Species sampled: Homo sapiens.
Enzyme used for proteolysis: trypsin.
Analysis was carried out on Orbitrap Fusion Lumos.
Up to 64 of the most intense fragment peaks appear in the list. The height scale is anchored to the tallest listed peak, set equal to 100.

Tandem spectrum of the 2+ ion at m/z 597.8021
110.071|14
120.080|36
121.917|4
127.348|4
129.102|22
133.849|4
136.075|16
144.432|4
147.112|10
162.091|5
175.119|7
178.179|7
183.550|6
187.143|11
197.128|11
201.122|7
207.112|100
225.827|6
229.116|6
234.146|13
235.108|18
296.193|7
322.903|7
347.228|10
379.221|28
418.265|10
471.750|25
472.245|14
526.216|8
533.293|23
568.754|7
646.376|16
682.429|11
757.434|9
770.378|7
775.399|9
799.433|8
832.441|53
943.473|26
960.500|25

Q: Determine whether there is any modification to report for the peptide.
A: No reportable modification.

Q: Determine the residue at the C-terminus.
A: K = lysine.

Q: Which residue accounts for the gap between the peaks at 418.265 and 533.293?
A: Spacing 115.028 -> aspartate (D), residue mass 115.027.

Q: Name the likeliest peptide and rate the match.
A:
- SFQGEIDALSK: 99%

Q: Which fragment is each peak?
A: 120.080 (imm. F); 129.102 (y1-H2O); 147.112 (y1); 201.122 (int. LS); 207.112 (a2); 229.116 (int. ID); 234.146 (y2); 235.108 (b2); 347.228 (y3); 418.265 (y4); 471.750 (y9-H2O++); 472.245 (y9-NH3++); 533.293 (y5); 646.376 (y6); 832.441 (y8); 943.473 (y9-NH3); 960.500 (y9)